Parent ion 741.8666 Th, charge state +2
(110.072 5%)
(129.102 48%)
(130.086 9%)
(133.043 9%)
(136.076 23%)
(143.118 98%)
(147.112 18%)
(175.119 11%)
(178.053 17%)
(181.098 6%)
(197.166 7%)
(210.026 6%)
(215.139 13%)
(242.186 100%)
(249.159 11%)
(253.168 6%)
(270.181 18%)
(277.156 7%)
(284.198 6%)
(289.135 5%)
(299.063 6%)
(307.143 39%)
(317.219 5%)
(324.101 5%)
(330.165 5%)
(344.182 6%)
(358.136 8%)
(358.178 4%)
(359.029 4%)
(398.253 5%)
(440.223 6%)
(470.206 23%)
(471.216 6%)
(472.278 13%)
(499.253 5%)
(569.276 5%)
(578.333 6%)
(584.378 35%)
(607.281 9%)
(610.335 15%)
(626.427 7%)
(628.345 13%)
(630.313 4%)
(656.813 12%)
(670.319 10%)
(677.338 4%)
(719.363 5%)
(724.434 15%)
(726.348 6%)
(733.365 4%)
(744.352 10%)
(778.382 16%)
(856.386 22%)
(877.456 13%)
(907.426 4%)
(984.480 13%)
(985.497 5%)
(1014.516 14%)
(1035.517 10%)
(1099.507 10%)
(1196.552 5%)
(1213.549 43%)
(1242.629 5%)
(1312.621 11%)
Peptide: [Carbamidomethyl]-LVNDKGETVYC[Carbamidomethyl]K, fairly confident, 85%
Modified residues: carbamidomethylation on the N-terminus and carbamidomethylation on C11
Chemical formula: C63H103N17O22S
Precursor mass error: +0.1 ppm
Bond coverage: 10 of 11
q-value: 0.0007
Taxon: Tenebrio molitor
Neutral mass: 1481.719 Da
Stretches of unproven order: G6-E7
Peak identities:
(110.072 5%) <?>
(129.102 48%) <y1-H2O>
(130.086 9%) <y1-NH3>
(133.043 9%) <C(cam) immonium>
(136.076 23%) <Y immonium>
(143.118 98%) <a1>
(147.112 18%) <y1>
(175.119 11%) <?>
(178.053 17%) <?>
(181.098 6%) <?>
(197.166 7%) <?>
(210.026 6%) <?>
(215.139 13%) <?>
(242.186 100%) <a2>
(249.159 11%) <?>
(253.168 6%) <?>
(270.181 18%) <b2>
(277.156 7%) <?>
(284.198 6%) <?>
(289.135 5%) <y2-H2O>
(299.063 6%) <?>
(307.143 39%) <y2>
(317.219 5%) <?>
(324.101 5%) <internal YC[Carbamidomethyl]>
(330.165 5%) <internal ETV>
(344.182 6%) <?>
(358.136 8%) <?>
(358.178 4%) <?>
(359.029 4%) <?>
(398.253 5%) <?>
(440.223 6%) <?>
(470.206 23%) <y3>
(471.216 6%) <?>
(472.278 13%) <?>
(499.253 5%) <b4>
(569.276 5%) <y4>
(578.333 6%) <?>
(584.378 35%) <?>
(607.281 9%) <y10²⁺>
(610.335 15%) <?>
(626.427 7%) <?>
(628.345 13%) <?>
(630.313 4%) <?>
(656.813 12%) <y11²⁺>
(670.319 10%) <y5>
(677.338 4%) <?>
(719.363 5%) <?>
(724.434 15%) <?>
(726.348 6%) <?>
(733.365 4%) <?>
(744.352 10%) <?>
(778.382 16%) <?>
(856.386 22%) <y7>
(877.456 13%) <?>
(907.426 4%) <?>
(984.480 13%) <y8>
(985.497 5%) <?>
(1014.516 14%) <?>
(1035.517 10%) <?>
(1099.507 10%) <y9>
(1196.552 5%) <?>
(1213.549 43%) <y10>
(1242.629 5%) <?>
(1312.621 11%) <y11>

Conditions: The material is from Tenebrio molitor. Gonad proteins digested to peptides; EASY-nLC 1200 with C18 trap and 15 cm analytical column, 120-min gradient, Q Exactive HF, data-dependent acquisition. Conditions of this sample: material: ovary; time: 1 days post-eclosion. Protease used: trypsin. Spectra from Q Exactive HF, fragmentation method HCD.